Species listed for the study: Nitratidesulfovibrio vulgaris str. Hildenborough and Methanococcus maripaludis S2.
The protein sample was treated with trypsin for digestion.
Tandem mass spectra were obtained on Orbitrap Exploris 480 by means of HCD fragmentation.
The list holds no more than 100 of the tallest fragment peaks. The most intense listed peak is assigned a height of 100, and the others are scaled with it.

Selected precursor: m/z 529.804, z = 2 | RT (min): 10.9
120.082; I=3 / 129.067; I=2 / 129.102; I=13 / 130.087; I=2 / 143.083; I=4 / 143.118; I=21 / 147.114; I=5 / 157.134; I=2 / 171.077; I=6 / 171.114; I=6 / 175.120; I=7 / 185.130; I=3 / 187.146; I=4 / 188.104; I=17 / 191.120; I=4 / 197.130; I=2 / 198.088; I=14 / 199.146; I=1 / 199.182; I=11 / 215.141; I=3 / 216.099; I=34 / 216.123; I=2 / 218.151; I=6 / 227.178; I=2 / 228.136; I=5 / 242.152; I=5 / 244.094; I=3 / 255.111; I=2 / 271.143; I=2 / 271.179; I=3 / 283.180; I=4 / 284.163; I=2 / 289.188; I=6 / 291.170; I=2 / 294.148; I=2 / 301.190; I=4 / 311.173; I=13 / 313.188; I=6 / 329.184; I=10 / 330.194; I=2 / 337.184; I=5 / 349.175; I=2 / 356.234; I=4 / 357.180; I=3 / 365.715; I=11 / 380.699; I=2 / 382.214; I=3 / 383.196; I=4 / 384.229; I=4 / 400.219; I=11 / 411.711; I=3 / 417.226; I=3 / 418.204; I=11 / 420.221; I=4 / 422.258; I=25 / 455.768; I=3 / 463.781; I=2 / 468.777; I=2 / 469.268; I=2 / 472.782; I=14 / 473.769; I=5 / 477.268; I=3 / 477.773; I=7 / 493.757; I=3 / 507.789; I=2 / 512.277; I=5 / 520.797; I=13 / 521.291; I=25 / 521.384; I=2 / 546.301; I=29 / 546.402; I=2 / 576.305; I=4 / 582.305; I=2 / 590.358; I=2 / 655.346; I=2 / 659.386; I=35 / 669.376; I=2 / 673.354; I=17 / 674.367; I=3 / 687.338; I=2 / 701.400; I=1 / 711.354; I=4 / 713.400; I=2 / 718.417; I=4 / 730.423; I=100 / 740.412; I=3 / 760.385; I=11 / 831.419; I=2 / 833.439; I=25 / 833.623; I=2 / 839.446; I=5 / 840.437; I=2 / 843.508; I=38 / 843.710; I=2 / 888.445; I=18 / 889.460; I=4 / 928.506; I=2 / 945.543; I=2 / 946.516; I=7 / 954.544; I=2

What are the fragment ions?
175.120 [y1], 418.204 [y3], 546.301 [y4], 659.386 [y5], 330.194 [y5++], 730.423 [y6], 365.715 [y6++], 843.508 [y7], 422.258 [y7++], 472.782 [y8++], 216.099 [b2], 329.184 [b3], 400.219 [b4], 713.400 [y6-NH3], 463.781 [y8-H2O++], 198.088 [b2-H2O], 311.173 [b3-H2O], 382.214 [b4-H2O], 383.196 [b4-NH3], 188.104 [a2], 301.190 [a3], 520.797 [precursor-H2O++], 521.291 [precursor-NH3++], 157.134 [internal IA-CO], 185.130 [internal IA], 187.146 [internal TI-CO], 197.130 [internal TI-H2O], 215.141 [internal TI], 244.094 [internal NE]

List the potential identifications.
1. NTIAIKNER (0.99)

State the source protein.
Sulfite reductase, dissimilatory-type subunit beta (dsvB, P45575, Nitratidesulfovibrio vulgaris), residues 249 to 257.

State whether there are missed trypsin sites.
1 missed: after K6.